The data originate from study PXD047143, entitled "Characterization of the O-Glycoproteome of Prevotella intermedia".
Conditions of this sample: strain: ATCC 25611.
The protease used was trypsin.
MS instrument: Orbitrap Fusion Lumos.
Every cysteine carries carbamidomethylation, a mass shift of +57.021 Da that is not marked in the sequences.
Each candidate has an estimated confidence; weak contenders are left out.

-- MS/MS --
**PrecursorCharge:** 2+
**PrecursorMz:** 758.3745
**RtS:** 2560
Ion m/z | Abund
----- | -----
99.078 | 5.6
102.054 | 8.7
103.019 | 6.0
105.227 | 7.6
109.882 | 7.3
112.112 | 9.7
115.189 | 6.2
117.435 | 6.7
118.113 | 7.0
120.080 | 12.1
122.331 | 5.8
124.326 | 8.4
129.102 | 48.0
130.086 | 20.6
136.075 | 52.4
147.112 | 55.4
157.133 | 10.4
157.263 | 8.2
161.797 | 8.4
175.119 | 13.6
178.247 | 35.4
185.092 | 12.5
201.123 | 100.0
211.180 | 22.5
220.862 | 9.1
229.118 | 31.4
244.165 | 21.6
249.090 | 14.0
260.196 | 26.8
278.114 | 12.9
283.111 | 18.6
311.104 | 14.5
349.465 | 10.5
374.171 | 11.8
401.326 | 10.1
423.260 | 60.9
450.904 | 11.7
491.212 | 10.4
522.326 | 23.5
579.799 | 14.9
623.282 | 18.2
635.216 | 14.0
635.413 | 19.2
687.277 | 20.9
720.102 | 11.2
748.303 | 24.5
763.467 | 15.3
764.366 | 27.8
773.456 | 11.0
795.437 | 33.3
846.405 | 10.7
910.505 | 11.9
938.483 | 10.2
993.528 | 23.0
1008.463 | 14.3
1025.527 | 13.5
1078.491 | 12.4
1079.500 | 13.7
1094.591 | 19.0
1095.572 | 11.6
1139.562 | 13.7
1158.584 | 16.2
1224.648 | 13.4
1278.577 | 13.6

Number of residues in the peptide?
Residue count: 12.

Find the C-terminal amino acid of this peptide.
The residue is lysine (K).

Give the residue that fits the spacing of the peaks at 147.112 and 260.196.
The residue matching the gap of 113.084 is leucine or isoleucine (L/I), residue mass 113.084.

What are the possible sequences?
DIETM(ox)M(ox)QLVYLK 0.99

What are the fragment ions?
102.054	imm(E)
129.102	y1-H2O
130.086	y1-NH3
136.075	imm(Y)
147.112	y1
201.123	a2
229.118	b2
260.196	y2
423.260	y3
491.212	internal-IETM(ox)
522.326	y4
579.799	y9^2+
635.413	y5
763.467	y6
910.505	y7
1094.591	y9-CH4SO
1158.584	y9

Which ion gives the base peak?
At m/z 201.123 the ion is a2, which denotes the first 2 residues (DI), charge 1+, minus CO.